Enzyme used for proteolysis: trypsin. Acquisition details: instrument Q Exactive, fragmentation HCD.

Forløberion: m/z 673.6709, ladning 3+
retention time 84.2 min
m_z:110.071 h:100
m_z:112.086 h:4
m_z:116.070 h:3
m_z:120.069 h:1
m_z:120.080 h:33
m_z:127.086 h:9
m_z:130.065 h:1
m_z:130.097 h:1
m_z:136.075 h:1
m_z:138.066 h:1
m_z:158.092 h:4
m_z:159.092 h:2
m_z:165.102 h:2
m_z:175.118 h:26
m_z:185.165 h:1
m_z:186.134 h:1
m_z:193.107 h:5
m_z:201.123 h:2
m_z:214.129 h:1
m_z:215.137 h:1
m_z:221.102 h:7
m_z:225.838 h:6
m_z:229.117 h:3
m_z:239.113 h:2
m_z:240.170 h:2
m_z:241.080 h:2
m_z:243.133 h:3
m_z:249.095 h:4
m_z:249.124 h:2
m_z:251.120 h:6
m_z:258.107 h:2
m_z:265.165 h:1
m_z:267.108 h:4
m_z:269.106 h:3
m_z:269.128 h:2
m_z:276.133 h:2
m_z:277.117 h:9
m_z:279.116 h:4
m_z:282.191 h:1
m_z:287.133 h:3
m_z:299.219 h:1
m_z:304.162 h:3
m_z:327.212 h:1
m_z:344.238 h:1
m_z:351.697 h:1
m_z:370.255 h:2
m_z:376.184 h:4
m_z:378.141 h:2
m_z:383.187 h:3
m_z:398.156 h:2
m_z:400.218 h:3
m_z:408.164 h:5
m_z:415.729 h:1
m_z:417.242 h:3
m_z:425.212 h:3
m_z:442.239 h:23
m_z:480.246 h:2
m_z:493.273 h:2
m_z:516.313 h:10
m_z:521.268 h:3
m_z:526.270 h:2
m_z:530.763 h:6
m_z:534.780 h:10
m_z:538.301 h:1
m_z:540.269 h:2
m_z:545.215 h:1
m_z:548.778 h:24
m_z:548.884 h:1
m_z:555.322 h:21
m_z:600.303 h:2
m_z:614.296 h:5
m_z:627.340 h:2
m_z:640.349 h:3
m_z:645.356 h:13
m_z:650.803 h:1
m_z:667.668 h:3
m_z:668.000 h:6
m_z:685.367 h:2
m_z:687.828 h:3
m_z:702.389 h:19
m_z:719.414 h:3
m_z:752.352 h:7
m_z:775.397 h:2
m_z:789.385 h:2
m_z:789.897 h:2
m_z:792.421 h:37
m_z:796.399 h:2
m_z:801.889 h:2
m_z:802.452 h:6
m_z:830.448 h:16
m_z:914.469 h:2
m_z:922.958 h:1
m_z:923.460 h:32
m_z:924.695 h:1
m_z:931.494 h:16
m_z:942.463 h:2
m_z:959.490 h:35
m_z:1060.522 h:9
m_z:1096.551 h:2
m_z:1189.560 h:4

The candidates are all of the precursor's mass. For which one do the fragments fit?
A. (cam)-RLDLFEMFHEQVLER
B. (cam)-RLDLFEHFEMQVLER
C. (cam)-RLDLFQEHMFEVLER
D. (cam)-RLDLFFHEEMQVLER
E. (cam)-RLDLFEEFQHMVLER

Candidate C. Number of matched b and y ions: 14 for A, 15 for B, 28 for C, 14 for D and 14 for E.

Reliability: 0.85
Peak assignments: imm. H (110.07) | imm. R-NH3 (112.09) | imm. F (120.08) | y1-NH3 (158.09) | y1 (175.12) | a1 (186.13) | LD-CO internal (201.12) | b1 (214.13) | LE-CO internal (215.14) | LD internal (229.12) | EH-CO internal (239.11) | LE internal (243.13) | EH-H2O internal (249.10) | FE-CO internal (249.12) | MF-CO internal (251.12) | QE internal (258.11) | EH internal (267.11) | HM internal (269.11) | FQ internal (276.13) | FE internal (277.12) | MF internal (279.12) | y2-NH3 (287.13) | a2 (299.22) | y2 (304.16) | b2 (327.21) | b5++ (351.70) | DLF internal (376.18) | y3-NH3 (400.22) | b6++ (415.73) | y3 (417.24) | b3-NH3 (425.21) | b3 (442.24) | b7++ (480.25) | y4 (516.31) | y8++ (530.76) | b4-NH3 (538.30) | b8-NH3++ (540.27) | EHMF internal (545.22) | b8++ (548.78) | b4 (555.32) | b9++ (614.30) | y5-H2O (627.34) | y5 (645.36) | y10-NH3++ (650.80) | prec-H2O+++ (667.67) | prec-NH3+++ (668.00) | b5-NH3 (685.37) | b10++ (687.83) | b5 (702.39) | b11++ (752.35) | y6-NH3 (775.40) | y12++ (789.39) | y6 (792.42) | b12++ (801.89) | a6 (802.45) | b6 (830.45) | b14++ (922.96) | y7 (923.46) | a7 (931.49) | b7-NH3 (942.46) | b7 (959.49) | y8 (1060.52) | b8 (1096.55) | y9 (1189.56)